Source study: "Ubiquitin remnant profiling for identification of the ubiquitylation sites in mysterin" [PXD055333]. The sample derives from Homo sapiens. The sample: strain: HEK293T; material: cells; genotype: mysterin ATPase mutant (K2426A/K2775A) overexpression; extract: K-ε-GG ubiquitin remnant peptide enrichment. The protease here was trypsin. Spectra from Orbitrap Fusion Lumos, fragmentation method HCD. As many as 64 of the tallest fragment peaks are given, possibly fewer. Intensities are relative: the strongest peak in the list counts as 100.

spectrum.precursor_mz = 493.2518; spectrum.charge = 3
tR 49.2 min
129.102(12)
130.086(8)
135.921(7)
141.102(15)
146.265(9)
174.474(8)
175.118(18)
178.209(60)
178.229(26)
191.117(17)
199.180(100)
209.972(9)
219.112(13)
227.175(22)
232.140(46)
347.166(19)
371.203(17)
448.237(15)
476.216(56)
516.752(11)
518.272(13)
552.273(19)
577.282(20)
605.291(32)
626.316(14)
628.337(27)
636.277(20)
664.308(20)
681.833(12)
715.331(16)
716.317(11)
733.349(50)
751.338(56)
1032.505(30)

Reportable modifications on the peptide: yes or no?
Yes. Reportable: a diglycine remnant of ubiquitin on K2.

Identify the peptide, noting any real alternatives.
NK[GG]TGLVSSTWDR (prob. 99%)

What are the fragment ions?
175.12: y1+
476.22: y3+
577.28: y4+
664.31: y5+
751.34: y6+
628.34: b5+
552.27: y10-H2O++

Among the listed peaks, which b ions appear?
b5.

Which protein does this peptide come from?
DCC-interacting protein 13-alpha (APPL1, Q9UKG1), residues 288 to 299.